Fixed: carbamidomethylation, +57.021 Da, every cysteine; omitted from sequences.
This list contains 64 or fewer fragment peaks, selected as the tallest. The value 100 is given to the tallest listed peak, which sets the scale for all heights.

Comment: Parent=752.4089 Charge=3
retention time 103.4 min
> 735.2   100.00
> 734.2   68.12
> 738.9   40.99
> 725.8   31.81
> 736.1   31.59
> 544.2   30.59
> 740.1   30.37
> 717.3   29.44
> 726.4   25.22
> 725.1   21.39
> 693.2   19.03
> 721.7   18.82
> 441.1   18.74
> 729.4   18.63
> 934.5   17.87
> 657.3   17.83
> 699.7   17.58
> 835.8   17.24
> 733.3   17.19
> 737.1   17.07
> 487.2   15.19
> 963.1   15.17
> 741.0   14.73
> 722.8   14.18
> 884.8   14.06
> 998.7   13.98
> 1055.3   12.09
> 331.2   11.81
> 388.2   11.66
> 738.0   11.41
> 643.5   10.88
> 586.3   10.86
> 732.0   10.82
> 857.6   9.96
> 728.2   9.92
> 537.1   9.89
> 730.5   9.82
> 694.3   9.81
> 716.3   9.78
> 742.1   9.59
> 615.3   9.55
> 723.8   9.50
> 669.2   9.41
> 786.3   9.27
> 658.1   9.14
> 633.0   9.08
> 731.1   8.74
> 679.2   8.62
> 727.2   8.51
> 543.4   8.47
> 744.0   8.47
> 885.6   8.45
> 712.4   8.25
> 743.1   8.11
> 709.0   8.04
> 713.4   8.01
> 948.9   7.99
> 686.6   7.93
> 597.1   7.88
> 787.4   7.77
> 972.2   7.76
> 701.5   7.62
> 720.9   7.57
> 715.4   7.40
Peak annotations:
331.2,y3
388.2,y4
586.3,y6
643.5,b13 2+
657.3,y7
658.1,y7 isotope
669.2,b7-H2O
720.9,y15 2+
735.2,b15 2+
786.3,y8
835.8,b17 2+
857.6,y9
884.8,y18 2+ or b18 2+
934.5,b19 2+
948.9,y19 2+
963.1,b20 2+
998.7,y20 2+ or b21 2+
1055.3,b22 2+
Candidate peptides:
1. ASTVEAQEGVAIEIAEAVVGALK - 0.90
Chemical formula: C98H167N25O35 | Monoisotopic mass: 2254.2056 Da | Precursor mass error: -0.3 ppm | Specificity: one end was not made by the enzyme

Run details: The digesting enzyme was trypsin. Acquired with CID fragmentation. Fragment m/z values are accurate only to about 0.5.